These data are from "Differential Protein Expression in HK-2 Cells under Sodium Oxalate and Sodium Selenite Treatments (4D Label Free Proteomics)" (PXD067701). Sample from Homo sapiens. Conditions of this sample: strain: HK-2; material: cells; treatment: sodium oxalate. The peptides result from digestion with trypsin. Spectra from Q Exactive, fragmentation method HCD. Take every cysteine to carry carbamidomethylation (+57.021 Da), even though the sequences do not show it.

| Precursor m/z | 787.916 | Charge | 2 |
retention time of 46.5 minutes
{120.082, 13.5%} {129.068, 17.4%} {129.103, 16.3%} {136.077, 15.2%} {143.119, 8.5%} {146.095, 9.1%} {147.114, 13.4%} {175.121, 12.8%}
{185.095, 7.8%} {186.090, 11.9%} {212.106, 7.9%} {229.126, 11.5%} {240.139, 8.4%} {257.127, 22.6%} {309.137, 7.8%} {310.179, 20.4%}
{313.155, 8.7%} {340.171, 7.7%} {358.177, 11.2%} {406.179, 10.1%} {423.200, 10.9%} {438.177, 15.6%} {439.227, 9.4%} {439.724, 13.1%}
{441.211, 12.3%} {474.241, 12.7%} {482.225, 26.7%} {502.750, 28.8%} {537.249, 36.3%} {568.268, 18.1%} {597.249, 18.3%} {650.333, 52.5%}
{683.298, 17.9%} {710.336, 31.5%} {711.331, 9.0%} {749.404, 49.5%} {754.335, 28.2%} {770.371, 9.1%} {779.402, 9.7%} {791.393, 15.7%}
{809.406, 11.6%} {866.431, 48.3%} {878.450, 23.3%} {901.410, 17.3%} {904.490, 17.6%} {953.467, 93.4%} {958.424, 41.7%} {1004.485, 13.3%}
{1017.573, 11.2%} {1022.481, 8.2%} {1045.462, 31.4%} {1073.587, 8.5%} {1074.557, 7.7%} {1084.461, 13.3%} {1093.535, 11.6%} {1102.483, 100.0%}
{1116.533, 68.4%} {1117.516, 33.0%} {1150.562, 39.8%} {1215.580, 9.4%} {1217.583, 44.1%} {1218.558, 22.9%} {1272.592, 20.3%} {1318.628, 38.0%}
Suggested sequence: EKDNALLSAIEESR, probability 50% / something unlisted, probability 50%
Measured neutral mass: 1573.817 Da
Peak assignments: 175.12 is y1, 650.33 is y12-H2O^2+, 779.40 is precursor-NH3^2+, 791.39 is y7, 904.49 is y8, 1017.57 is y9